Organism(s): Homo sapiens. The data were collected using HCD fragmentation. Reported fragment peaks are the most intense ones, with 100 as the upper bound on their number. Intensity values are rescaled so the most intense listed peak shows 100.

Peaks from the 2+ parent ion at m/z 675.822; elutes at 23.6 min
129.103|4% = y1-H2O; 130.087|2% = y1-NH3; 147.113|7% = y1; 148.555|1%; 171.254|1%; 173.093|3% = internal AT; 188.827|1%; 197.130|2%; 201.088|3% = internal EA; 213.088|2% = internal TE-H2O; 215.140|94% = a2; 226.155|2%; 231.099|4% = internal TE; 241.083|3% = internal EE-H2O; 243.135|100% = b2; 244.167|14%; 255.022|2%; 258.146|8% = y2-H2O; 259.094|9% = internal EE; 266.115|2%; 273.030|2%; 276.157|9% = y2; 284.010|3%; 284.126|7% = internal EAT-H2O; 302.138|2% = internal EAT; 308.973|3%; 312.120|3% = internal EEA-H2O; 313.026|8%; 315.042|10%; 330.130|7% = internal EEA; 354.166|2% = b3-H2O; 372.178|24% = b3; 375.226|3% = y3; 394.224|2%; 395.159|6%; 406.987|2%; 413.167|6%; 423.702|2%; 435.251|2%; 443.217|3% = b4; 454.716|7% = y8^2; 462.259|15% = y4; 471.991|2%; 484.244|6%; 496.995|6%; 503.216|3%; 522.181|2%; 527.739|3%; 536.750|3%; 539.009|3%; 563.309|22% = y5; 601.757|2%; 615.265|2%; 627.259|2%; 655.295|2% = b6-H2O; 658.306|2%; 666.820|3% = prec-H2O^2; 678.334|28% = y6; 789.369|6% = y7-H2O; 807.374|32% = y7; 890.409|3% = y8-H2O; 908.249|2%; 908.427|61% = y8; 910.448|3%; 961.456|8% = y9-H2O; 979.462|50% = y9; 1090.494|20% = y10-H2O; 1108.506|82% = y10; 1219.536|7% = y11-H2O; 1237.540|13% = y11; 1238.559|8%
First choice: LEEATEDTSVEK (confidence 0.99)
Modifications: none
Theoretical neutral mass: 1349.6198 Da
Protein match: Ubiquitin-associated domain-containing protein 1 (UBAC1, Q9BSL1)
Residues: 27-38
Protein's organism: Homo sapiens
Observed mass: 1349.629 Da
Residues the ladder does not order: none